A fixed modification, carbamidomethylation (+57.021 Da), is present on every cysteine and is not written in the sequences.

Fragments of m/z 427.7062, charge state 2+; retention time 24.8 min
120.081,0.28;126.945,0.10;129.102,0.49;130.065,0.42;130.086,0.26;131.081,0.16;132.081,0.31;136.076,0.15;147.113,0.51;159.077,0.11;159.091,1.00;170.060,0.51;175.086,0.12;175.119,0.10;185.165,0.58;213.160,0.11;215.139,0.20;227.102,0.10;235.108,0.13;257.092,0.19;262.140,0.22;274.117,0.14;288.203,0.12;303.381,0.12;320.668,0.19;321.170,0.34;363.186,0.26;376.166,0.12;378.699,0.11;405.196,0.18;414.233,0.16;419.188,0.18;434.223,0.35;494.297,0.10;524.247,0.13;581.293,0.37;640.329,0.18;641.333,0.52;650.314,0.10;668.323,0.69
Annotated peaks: y1 +K = 147.113, y2 +D = 262.140, y3 +T = 363.186, y4 +A = 434.223, y5 +F = 581.293, y6 +S = 668.323, b2 +WS = 274.117, y1-H2O = 129.102, y1-NH3 = 130.086, y6-H2O = 650.314, parent-NH3++ = 419.188, internal-SF = 235.108, F immonium = 120.081, W immonium = 159.091
Ranked matches: {"WSFATDK": "99%"}
Molecular formula: C40H55N9O12
Monoisotopic mass: 853.3970 Da
Explained intensity: 48%
Backbone bonds with an ion: 6 of 6
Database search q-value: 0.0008
Order taken from the database: none

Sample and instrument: The proteins underwent trypsin digestion. Method used for fragmentation: HCD.